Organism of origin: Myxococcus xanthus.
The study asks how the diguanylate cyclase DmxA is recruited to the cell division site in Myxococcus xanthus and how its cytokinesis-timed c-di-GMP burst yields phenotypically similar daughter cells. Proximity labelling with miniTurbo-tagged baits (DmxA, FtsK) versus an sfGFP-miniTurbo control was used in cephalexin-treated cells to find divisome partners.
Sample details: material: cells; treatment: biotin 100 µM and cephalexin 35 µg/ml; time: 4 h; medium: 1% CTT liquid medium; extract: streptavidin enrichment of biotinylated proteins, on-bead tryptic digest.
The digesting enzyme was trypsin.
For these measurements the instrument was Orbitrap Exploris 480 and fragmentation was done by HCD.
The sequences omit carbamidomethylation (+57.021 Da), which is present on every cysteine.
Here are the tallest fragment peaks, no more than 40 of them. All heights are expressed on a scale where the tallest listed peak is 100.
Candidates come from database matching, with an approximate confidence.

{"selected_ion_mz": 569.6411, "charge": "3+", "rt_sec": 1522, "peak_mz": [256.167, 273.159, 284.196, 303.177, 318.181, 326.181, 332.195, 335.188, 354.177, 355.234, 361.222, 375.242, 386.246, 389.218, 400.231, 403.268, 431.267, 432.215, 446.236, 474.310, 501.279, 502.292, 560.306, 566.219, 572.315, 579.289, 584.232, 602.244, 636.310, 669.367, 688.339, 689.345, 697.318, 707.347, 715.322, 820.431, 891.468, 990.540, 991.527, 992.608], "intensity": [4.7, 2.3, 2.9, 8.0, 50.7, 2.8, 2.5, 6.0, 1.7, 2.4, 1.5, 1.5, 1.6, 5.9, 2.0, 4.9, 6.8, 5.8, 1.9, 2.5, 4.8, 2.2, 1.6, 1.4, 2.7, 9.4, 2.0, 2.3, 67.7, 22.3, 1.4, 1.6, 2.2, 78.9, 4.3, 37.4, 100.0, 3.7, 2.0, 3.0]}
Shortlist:
1. EAAGDSAIPLIPATGAPR 90%
Mods: none
Molecular formula: C74H123N21O25
Monoisotopic mass: 1705.8999 Da
Precursor mass error: +0.9 ppm
Intensity explained: 11%
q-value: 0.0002
Source protein: Alkaline phosphatase (MXAN_1389, Q1DCH7)
Organism: Myxococcus xanthus
Observed mass: 1705.901 Da
Residues the ladder does not order: E1-A7, P9-I11, G15-R18
Peak annotations: y3-NH3 326.181, y7 2+ 335.188, y4 400.231, y5 501.279, y6 572.315, b7-H2O 584.232, b7 602.244, y7 669.367, b8-H2O 697.318, b8 715.322
Looks chimeric with: FVALAGFEAGR, 2+, precursor 569.31. Ions: y3 303.177, b3 318.181, b4 431.267, y5 579.289, y6 636.310, y7 707.347, y8 820.431, y9 891.468, y10 990.540